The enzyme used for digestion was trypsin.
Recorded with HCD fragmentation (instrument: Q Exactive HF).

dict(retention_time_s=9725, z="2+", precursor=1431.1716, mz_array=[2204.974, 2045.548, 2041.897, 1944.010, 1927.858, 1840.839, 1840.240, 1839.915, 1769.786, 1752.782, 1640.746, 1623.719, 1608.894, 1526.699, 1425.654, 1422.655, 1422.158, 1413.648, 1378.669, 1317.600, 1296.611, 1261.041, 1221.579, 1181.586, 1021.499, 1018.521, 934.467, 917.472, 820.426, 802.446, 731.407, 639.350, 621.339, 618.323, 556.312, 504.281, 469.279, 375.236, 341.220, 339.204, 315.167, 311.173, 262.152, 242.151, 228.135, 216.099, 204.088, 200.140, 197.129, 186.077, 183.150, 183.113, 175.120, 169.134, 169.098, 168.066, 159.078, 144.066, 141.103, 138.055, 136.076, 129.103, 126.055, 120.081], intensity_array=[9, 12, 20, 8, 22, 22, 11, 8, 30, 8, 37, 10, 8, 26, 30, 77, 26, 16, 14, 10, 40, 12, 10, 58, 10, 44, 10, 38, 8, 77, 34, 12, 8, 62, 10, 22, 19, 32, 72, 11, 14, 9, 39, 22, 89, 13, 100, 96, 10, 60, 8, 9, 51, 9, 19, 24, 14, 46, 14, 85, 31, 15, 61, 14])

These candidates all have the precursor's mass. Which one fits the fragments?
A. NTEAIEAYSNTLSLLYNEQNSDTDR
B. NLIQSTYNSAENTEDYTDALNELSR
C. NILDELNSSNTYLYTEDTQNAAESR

B
Series b and y, matched ions: 2 for A, 28 for B and 6 for C.

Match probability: 0.99
Annotated peaks: imm(Y) = 136.076, int(SA) = 159.078, y1 = 175.120, a2 = 200.140, int(QS) = 216.099, b2 = 228.135, int(IQ) = 242.151, y2 = 262.152, b3 = 341.220, y3 = 375.236, b4 = 469.279, y4 = 504.281, b5 = 556.312, y5 = 618.323, b6-H2O = 639.350, y6 = 731.407, y7 = 802.446, b7 = 820.426, y8 = 917.472, b8 = 934.467, y9 = 1018.521, b9 = 1021.499, y10 = 1181.586, b11 = 1221.579, y11 = 1296.611, y23²⁺ = 1317.600, parent-H2O²⁺ = 1422.158, parent-NH3²⁺ = 1422.655, y12 = 1425.654, y13 = 1526.699, y14-NH3 = 1623.719, y14 = 1640.746, y15 = 1769.786, y16 = 1840.839, y17 = 1927.858, y18 = 2041.897, y19 = 2204.974